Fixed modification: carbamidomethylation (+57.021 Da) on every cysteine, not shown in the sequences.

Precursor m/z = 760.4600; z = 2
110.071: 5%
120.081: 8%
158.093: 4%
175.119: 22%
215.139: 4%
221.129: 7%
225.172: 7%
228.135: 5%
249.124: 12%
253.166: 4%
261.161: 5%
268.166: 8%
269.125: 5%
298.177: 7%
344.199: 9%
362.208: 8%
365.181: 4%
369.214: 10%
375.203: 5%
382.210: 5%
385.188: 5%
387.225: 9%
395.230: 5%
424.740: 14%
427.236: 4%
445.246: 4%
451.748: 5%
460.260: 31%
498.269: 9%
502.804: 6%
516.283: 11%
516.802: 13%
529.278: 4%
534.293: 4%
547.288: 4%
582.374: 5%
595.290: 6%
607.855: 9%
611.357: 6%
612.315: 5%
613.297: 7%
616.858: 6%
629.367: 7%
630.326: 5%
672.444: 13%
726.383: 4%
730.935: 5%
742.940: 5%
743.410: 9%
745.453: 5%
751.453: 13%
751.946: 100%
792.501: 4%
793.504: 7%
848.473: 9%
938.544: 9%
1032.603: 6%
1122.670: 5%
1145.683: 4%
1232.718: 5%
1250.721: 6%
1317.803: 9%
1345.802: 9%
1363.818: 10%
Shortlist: {"RLQALHEAILSIR": "99%"}
Chemical formula: C67H118N22O18
Precursor error: +3.9 ppm
Intensity explained: 56%
Cleavages seen: 10 of 12
Species: Homo sapiens
Residues the ladder does not order: A4-L5, H6-E7
Annotated peaks:
mz,ion
110.071,immonium H
158.093,y1-NH3
175.119,y1
253.166,b2-NH3
424.740,b7²⁺
451.748,b8-NH3²⁺
460.260,b8²⁺
516.802,b9²⁺
582.374,b5
607.855,b11-H2O²⁺
616.858,b11²⁺
672.444,y6
751.453,precursor-H2O²⁺
751.946,precursor-NH3²⁺
848.473,b7
938.544,y8
1032.603,b9
1122.670,y10
1145.683,b10
1232.718,b11
1250.721,y11
1317.803,a12
1345.802,b12
1363.818,y12

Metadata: Source species: Homo sapiens. The peptides come from proteins digested with trypsin. Precursor fragmentation: HCD.